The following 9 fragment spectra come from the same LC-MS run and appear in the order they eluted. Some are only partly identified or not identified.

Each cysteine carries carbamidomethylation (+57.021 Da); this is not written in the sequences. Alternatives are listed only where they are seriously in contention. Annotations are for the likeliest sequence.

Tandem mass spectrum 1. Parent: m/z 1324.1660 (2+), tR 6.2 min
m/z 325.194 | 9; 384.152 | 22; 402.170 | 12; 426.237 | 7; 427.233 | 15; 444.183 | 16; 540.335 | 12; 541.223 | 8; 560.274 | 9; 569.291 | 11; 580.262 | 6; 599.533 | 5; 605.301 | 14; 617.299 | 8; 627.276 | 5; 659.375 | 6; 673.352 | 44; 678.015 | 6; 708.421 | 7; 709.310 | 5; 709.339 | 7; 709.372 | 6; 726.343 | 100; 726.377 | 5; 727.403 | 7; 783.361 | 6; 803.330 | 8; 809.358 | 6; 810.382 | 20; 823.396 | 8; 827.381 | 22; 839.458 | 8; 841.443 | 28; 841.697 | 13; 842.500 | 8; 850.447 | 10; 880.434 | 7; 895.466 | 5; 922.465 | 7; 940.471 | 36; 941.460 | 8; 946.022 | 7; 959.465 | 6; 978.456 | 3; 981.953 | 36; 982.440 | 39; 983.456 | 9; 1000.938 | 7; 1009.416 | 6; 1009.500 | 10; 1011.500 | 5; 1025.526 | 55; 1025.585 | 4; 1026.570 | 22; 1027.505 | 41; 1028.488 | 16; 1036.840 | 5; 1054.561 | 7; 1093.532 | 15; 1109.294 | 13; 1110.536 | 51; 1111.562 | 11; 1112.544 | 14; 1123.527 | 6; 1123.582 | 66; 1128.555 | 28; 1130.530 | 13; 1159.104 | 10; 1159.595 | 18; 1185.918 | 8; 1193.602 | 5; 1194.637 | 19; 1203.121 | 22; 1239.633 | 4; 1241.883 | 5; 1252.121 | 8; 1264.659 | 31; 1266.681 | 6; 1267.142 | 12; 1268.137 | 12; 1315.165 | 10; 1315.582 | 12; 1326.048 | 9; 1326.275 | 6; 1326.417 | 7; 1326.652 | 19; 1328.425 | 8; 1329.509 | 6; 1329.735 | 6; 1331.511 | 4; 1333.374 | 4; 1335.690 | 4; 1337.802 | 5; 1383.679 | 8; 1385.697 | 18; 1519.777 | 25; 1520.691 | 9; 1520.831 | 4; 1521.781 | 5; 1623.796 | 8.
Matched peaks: y_6 (673.352), y_8 +PA (841.443), y_10 +PS (1025.526), y_12 +PA (1193.602), y_13 +A (1264.659), y_14 +A (1335.690), y_16 +PS (1519.777), y_23 2+ (1123.582), y_24 2+ +A (1159.104), b_7 (627.276), b_8 +V (726.343), b_9 +T (827.381), b_10 +L (940.471), b_11 +S (1027.505), b_12 +T (1128.555), b_15 +PSA (1383.679), y_7-H2O (726.377), b_5-H2O (384.152), b_8-NH3 (709.310), b_10-H2O (922.465), b_11-H2O (1009.500), b_12-H2O (1110.536), prec-H2O 2+ (1315.165), int. PQVT (426.237)
Leading candidate: DGASAPQVTLSTPSAAPAPSPAPAQETK
Certainty: very high
Runners-up: none
Mass error: +1.4 ppm
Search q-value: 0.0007
Species: Acetivibrio thermocellus
Neutral mass: 2646.317 Da
Order not shown by the fragments: D1-S4, P6-Q7, P13-S14, P17-A18, P19-S20, P21-A22, P23-K28

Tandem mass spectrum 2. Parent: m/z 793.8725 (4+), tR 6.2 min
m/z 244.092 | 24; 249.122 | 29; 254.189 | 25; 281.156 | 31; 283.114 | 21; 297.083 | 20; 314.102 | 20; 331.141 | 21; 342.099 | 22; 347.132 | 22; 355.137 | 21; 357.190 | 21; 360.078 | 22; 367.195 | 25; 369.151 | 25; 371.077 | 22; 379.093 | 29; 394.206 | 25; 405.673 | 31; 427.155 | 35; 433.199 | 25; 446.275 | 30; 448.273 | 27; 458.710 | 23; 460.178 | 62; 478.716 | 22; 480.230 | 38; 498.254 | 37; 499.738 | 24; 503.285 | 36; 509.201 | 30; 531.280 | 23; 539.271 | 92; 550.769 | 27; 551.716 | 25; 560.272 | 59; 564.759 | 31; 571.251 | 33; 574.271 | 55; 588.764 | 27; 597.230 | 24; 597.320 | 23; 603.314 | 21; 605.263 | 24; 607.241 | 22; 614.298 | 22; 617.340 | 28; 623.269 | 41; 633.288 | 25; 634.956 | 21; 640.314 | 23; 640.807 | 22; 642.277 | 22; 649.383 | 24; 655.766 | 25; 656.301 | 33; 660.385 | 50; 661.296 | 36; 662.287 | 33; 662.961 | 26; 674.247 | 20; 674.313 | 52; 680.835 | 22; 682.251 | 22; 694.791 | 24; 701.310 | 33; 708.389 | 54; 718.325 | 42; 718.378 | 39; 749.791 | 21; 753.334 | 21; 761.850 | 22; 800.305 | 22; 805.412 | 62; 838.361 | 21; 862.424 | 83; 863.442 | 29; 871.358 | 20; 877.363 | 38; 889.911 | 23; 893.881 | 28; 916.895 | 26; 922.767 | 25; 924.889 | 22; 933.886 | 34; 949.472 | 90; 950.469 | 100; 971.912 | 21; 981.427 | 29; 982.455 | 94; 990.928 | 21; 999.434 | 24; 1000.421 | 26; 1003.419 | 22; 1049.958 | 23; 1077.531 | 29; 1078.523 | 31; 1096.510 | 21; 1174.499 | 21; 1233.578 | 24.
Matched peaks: y_4 (503.285), y_5 +N (617.340), y_6 +T (718.378), y_7 +S (805.412), y_8 +G (862.424), y_9 +S (949.472), y_10 +Q (1077.531), y_10 2+ (539.271), y_7-H2O 2+ (394.206), b_4-H2O (460.178), b_6-H2O (674.313), b_16-NH3 2+ (933.886), a_2 (249.122), int. PDATL (498.254), int. PDATLV (597.320), y_9 M+1 (950.469)
Leading candidate: EFNSITCENEM(+15.99)KPDATLVQSGSTNTNIR
Certainty: high
Runners-up: none
Mass error: +5.1 ppm
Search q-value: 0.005
Species: Acetivibrio thermocellus
Neutral mass: 3171.461 Da
Order not shown by the fragments: E1-V18, T25-R28

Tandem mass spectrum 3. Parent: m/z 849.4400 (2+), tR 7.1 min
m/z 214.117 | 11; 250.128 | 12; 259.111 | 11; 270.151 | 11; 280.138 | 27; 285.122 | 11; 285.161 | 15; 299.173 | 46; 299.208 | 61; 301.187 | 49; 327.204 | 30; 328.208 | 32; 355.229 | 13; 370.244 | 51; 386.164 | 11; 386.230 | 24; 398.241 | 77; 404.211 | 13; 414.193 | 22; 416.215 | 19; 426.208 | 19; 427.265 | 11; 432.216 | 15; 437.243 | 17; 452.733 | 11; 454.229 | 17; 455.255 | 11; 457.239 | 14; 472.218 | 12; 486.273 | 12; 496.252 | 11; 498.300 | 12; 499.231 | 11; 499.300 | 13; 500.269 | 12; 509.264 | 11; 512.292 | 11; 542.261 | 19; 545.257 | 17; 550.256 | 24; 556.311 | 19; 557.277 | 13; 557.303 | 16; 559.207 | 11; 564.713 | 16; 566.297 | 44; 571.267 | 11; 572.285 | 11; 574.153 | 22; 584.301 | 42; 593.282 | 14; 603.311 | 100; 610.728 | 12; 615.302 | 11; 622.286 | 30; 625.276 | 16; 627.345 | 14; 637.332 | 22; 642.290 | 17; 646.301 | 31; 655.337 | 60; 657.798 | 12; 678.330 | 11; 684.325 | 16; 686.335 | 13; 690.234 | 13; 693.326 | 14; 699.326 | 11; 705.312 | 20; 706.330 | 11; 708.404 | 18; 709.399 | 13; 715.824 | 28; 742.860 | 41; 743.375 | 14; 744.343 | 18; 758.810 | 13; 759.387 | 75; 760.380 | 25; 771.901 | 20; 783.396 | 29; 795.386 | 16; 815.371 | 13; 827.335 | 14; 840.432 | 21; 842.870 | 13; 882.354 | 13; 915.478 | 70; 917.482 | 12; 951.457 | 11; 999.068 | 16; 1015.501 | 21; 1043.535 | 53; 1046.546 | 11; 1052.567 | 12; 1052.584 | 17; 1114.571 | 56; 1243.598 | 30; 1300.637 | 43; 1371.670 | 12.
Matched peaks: y_3 +PGK (301.187), y_4 +D (416.215), y_5 +E (545.257), y_6 +T (646.301), y_7 +L (759.387), y_9 +GV (915.478), y_11 +GA (1043.535), y_12 +A (1114.571), y_13 +E (1243.598), y_14 +G (1300.637), y_15 +A (1371.670), y_15 2+ (686.335), b_3 +GVG (214.117), b_4 +L (327.204), b_5 +A (398.241), b_6 +G (455.255), b_7 +E (584.301), b_8 +A (655.337), b_10 +GA (783.396), b_11 +G (840.432), b_13 +VL (1052.567), b_6-H2O (437.243), b_7-H2O (566.297), b_8-H2O (637.332), a_4 (299.208), a_5 (370.244), a_6 (427.265), a_7 (556.311), a_8 (627.345), int. GLAG (299.173)
Leading candidate: GVGLAGEAGAGVLTEDPGK
Certainty: very high
Runners-up: none
Mass error: +1.3 ppm
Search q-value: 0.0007
Species: Acetivibrio thermocellus
Neutral mass: 1696.865 Da
Order not shown by the fragments: G1-G3, G9-A10, P17-K19

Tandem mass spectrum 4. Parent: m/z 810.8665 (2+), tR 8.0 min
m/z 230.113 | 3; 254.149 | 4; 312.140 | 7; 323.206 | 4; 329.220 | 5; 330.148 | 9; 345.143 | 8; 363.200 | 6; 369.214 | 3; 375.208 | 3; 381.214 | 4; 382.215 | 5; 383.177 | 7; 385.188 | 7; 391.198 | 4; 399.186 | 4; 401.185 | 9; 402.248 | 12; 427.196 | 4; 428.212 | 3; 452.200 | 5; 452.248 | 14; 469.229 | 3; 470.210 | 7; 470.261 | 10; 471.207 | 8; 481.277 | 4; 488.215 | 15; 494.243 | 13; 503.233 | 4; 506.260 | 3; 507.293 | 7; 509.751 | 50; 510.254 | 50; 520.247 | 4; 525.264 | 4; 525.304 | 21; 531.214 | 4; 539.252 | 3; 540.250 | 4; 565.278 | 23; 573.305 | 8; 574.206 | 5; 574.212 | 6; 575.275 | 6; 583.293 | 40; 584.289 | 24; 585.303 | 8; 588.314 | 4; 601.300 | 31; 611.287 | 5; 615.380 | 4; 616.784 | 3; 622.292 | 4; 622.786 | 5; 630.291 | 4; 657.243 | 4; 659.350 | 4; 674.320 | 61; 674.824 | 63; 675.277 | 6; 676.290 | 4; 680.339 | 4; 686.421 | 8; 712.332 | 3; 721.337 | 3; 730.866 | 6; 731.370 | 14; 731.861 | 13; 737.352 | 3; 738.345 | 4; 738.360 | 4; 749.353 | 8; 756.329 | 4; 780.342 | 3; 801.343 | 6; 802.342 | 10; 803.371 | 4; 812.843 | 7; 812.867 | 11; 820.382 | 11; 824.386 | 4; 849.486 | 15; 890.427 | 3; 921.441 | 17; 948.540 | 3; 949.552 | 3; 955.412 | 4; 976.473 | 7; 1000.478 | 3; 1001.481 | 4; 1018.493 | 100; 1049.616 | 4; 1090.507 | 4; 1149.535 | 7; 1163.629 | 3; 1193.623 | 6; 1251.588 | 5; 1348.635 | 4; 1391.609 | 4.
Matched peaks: y_4 (506.260), y_6 +QD (749.353), y_7 +A (820.382), y_9 +GV (976.473), y_10 +N (1090.507), y_12 +DW (1391.609), b_2 +TQ (230.113), b_3 +D (345.143), b_4 +W (531.214), b_7 +NGV (801.343), y_7-NH3 (803.371), y_11-NH3 2+ (630.291), prec-NH3 2+ (802.342)
Leading candidate: TQDWNGVAQDMLDK
Certainty: high
Runners-up: none
Mass error: -4.0 ppm
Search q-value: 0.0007
Species: Acetivibrio thermocellus
Neutral mass: 1619.718 Da
Order not shown by the fragments: T1-Q2, G6-V7, Q9-D10, M11-K14

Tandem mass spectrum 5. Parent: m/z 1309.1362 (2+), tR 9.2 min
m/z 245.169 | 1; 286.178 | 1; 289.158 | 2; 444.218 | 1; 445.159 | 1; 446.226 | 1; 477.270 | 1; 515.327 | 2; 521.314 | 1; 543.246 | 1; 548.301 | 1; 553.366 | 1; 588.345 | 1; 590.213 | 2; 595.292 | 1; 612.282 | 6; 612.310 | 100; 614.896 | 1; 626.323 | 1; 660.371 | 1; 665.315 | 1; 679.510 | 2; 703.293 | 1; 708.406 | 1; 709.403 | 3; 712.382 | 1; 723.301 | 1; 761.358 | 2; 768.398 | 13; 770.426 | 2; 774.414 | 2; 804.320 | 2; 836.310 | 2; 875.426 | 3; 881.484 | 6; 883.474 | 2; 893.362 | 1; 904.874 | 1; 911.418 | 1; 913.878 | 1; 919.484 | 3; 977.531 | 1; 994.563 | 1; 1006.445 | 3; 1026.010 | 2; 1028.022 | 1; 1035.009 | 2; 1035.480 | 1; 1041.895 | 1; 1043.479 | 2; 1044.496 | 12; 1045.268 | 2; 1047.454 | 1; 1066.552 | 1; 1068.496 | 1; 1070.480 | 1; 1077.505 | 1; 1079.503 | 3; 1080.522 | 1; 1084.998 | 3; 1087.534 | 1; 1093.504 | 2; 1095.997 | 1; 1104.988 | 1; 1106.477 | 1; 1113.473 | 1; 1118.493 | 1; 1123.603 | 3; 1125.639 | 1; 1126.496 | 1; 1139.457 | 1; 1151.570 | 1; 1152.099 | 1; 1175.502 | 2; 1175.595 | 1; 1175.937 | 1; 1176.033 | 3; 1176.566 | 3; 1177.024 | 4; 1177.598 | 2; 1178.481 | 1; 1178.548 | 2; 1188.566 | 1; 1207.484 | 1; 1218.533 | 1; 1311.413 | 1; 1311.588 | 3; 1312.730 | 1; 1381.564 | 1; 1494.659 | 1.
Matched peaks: y_3 +GGR (289.158), y_6 +PPE (612.310), y_8 +GV (768.398), y_9 +I (881.484), y_10 +I (994.563), y_11 +E (1123.603), b_8 (893.362), b_9 +I (1006.445), b_13 (1381.564), b_14 +I (1494.659), y_6-NH3 (595.292), y_10-NH3 (977.531), y_21-NH3 2+ (1079.503), b_6-H2O (703.293), a_3 (286.178), int. EAED (445.159)
Leading candidate: IEAEDYDGINSSSIEIIGVPPEGGR
Certainty: high
Runners-up: none
Mass error: +0.9 ppm
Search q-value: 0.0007
Species: Acetivibrio thermocellus
Neutral mass: 2616.258 Da
Order not shown by the fragments: I1-G8, N10-S13, G18-V19, P20-E22, G23-R25

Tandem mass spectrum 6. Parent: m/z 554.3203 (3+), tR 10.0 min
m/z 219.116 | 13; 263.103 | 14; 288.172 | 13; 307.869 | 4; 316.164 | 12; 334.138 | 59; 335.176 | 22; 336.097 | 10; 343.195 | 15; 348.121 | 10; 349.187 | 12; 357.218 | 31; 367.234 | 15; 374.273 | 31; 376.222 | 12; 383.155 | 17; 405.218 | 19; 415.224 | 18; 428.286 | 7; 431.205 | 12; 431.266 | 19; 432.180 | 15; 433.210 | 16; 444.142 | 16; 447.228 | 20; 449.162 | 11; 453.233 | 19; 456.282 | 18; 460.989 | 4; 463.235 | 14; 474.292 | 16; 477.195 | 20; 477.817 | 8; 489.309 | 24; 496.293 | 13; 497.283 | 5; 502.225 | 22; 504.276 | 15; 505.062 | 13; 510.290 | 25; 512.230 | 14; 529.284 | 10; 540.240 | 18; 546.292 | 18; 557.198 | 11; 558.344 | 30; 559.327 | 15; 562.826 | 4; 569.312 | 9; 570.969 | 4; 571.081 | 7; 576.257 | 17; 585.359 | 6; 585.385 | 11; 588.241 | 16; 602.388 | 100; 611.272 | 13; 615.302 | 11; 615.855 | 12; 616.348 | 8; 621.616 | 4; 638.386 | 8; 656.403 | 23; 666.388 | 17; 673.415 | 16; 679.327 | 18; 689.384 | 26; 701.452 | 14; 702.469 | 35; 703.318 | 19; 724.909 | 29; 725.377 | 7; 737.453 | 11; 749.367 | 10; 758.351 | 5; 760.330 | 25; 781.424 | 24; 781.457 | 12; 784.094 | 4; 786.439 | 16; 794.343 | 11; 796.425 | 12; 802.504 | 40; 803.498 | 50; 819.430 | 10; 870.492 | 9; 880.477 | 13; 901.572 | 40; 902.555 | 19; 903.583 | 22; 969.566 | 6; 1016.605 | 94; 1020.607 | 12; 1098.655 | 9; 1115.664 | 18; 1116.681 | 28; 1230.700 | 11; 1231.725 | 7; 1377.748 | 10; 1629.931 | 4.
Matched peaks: y_3 +KVK (374.273), y_4 +D (489.309), y_5 +L (602.388), y_6 +V (701.452), y_7 +T (802.504), y_8 +V (901.572), y_9 +D (1016.605), y_10 +V (1115.664), y_10 2+ (558.344), y_11 +D (1230.700), y_11 2+ (615.855), y_12 +F (1377.748), y_12 2+ (689.384), y_13 2+ +A (724.909), y_14 2+ +L (781.457), b_4 (431.266), b_5 +D (546.292), y_5-NH3 (585.359), y_10-NH3 (1098.655), int. AFD (334.138), int. AFDV (433.210), int. LAFD (447.228), int. VLDK (456.282), int. FDVD (477.195)
Leading candidate: VLAFDVDVTVLDKVK
Certainty: very high
Runners-up: none
Mass error: -3.4 ppm
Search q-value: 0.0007
Species: Acetivibrio thermocellus
Neutral mass: 1659.939 Da
Order not shown by the fragments: K13-K15

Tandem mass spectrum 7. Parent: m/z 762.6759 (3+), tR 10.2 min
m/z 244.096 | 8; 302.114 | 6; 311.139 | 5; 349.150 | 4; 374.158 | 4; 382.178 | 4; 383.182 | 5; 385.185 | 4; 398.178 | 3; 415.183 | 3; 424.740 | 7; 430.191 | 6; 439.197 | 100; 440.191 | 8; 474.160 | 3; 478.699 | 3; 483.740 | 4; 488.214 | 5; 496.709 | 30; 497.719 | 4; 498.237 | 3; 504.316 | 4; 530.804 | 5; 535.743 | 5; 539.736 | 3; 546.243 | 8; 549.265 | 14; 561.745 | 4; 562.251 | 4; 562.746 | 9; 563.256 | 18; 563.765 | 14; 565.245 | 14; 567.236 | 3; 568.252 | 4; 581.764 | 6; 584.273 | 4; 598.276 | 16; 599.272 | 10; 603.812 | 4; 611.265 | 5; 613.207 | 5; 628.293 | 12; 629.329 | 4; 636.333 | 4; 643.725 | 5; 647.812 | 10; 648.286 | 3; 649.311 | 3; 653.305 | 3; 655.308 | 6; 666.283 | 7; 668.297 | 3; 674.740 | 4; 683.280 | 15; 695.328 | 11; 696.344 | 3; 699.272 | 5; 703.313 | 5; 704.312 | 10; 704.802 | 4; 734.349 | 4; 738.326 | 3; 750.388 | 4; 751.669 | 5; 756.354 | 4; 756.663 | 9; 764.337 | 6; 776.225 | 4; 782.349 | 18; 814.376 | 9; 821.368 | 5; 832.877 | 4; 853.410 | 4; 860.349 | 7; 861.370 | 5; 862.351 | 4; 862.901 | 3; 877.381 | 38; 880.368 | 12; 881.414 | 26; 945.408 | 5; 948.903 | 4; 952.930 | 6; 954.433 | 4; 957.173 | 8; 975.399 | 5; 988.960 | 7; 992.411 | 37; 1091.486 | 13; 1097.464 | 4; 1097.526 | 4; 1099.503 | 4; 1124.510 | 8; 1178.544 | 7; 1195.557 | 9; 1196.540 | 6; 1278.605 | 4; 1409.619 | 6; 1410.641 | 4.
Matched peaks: y_5 (565.245), y_6 +T (666.283), y_8 +PN (877.381), y_8 2+ (439.197), y_9 +D (992.411), y_9 2+ (496.709), y_10 +V (1091.486), y_10 2+ (546.243), y_11 2+ +A (581.764), y_13 2+ +NE (703.313), y_17 2+ (952.930), b_2 +FY (311.139), b_3 +A (382.178), b_4 +W (568.252), b_5 +D (683.280), b_6 +V (782.349), b_7 +V (881.414), b_9 +NE (1124.510), b_10 +A (1195.557), b_12 +VD (1409.619), y_6-H2O (648.286), y_8-NH3 (860.349), y_8-H2O 2+ (430.191), y_9-NH3 (975.399), b_6-H2O (764.337), prec-H2O 3+ (756.663), int. WD (302.114), int. EAVD (415.183)
Leading candidate: FYAWDVVNEAVDPNTSDGMR
Certainty: very high
Runners-up: none
Mass error: -0.0 ppm
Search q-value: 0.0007
Species: Acetivibrio thermocellus
Neutral mass: 2285.006 Da
Order not shown by the fragments: F1-Y2, N8-E9, P13-N14, S16-R20

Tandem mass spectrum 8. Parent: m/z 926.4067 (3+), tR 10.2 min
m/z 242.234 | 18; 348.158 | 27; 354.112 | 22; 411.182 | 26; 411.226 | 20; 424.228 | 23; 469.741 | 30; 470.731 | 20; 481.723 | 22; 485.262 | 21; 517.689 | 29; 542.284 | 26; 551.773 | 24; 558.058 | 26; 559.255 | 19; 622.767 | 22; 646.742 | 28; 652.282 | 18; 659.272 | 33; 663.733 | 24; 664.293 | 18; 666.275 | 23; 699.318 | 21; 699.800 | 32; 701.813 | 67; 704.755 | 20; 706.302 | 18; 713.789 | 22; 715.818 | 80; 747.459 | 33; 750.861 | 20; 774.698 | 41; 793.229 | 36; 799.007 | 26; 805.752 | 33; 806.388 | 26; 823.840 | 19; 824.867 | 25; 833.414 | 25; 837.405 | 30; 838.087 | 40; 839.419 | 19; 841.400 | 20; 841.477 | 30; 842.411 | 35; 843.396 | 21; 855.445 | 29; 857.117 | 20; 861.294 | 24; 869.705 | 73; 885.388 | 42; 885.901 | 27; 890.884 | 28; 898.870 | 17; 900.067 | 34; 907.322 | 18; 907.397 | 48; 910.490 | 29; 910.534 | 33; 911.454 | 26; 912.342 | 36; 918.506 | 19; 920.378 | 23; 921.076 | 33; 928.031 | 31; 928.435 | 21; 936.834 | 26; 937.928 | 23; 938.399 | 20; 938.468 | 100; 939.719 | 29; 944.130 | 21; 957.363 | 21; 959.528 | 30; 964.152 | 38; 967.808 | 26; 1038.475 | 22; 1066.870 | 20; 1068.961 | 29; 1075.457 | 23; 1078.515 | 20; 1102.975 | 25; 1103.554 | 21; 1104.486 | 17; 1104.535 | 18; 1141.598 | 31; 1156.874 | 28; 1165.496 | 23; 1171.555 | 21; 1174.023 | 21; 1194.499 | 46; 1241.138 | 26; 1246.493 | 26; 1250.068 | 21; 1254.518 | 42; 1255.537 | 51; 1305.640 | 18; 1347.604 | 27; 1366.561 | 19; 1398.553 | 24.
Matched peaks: y_7 (841.400), y_8 +P (938.468), y_8 2+ (469.741), y_11 +MDY (1347.604), y_14 2+ +HWV (885.388), y_21 2+ (1254.518), y_22 3+ +V (869.705), y_23 3+ +L (907.397), b_12 2+ (666.275), b_13 2+ +V (715.818), b_16 2+ +MDY (920.378), b_19 2+ +PSI (1068.961)
Leading candidate: GLVDGM(+15.99)GM(+15.99)QSHWVMDYPSISMFEK
Certainty: low
Runners-up: GLVDGMGM(+15.99)QSHWVM(+15.99)DYPSISMFEK (very low); GLVDGMGM(+15.99)QSH(+15.99)WVMDYPSISMFEK (very low); GLVDGMGM(+15.99)QSHW(+15.99)VMDYPSISMFEK (very low)
Positional isomers that this scan does not fully resolve.
Species: Acetivibrio thermocellus
Neutral mass: 2776.198 Da

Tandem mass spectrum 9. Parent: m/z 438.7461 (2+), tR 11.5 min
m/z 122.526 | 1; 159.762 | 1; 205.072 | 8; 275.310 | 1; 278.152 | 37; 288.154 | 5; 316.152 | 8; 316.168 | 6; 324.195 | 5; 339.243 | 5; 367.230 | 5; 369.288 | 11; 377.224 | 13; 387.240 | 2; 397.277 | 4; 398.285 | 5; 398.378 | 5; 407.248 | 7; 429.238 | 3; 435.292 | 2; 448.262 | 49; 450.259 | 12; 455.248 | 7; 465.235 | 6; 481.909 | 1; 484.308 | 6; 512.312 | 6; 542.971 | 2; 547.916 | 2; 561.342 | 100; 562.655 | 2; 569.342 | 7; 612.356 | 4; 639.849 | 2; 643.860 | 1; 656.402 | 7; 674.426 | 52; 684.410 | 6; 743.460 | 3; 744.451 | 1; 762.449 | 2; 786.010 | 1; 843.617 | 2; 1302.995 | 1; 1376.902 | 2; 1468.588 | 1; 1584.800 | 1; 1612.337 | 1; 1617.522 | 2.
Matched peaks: y_2 +MK (278.152), y_3 +V (377.224), y_4 +A (448.262), y_5 +L (561.342), y_6 +L (674.426), b_3 +DSL (316.152), b_4 +L (429.238), y_7-H2O (743.460), a_3 (288.154)
Leading candidate: DSLLAVMK
Certainty: very high
Runners-up: none
Mass error: -1.1 ppm
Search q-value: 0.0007
Species: Acetivibrio thermocellus
Neutral mass: 875.478 Da
Order not shown by the fragments: D1-S2, M7-K8

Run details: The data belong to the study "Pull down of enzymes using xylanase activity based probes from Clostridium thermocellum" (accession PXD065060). This sample is of Acetivibrio thermocellus DSM 2360 origin. Recorded for this sample: strain: DSM 2360; material: secretome; medium: MTC medium with cellobiose. Digestion protease: trypsin. Measurements were performed with timsTOF HT as the instrument.